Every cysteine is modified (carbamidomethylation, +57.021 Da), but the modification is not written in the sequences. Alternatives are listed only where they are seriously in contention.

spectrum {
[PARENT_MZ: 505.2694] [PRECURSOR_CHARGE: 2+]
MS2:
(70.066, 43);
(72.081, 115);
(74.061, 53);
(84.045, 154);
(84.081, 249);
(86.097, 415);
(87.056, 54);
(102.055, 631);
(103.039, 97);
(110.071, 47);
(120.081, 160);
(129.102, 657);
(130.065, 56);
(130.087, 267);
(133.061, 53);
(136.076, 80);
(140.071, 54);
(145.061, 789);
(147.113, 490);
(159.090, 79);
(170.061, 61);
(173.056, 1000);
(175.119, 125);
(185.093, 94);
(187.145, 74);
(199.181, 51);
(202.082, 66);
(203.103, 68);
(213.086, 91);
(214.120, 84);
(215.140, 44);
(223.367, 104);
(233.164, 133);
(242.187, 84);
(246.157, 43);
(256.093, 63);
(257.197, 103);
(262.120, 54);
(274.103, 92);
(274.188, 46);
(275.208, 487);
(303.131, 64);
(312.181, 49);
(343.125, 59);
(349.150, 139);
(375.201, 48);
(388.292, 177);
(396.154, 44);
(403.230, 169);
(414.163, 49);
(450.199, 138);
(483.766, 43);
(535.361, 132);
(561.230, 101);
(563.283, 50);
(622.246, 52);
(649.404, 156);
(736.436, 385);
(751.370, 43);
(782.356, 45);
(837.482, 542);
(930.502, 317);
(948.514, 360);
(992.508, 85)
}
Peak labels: y1 at 147.113; y2 at 275.208; y3 at 388.292; y4 at 535.361; y5 at 649.404; y6 at 736.436; y7 at 837.482; b1 at 173.056; b2 at 274.103; b5 at 622.246; y1-H2O at 129.102; y1-NH3 at 130.087; y2-H2O at 257.197; b2-H2O at 256.093; b3-H2O at 343.125; a1 at 145.061; int(SN) at 202.082; int(IK) at 242.187; int(NF) at 262.120; int(TSN) at 303.131; int(SNF) at 349.150; int(NFI) at 375.201; int(TSNF) at 450.199; immonium T at 74.061; immonium E-H2O at 84.045; immonium K-NH3 at 84.081; immonium L/I at 86.097; immonium N at 87.056; immonium E at 102.055; immonium F at 120.081
Putative peptide: (+43.01)-ETSNFIKK
Certainty: 90%
Molecular formula: C44H72N12O15 | Monoisotopic mass: 1008.5240 Da | Mass error: +0.2 ppm | Matched intensity: 72% | Bonds covered: 7 of 7 | Source protein: Elongation factor 1-alpha (TEF1, P02994) | Position in protein: 171-178

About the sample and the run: Species in the dataset: Chlamydomonas reinhardtii and Saccharomyces cerevisiae. Conditions of this sample: material: cell lysate; medium: full medium with 2% glucose; extract: GFP-Trap co-immunoprecipitation, on-bead tryptic digest. The proteins had been digested by trypsin. Recorded on Q Exactive HF. The software merged each recognised isotope cluster into one peak at charge 1.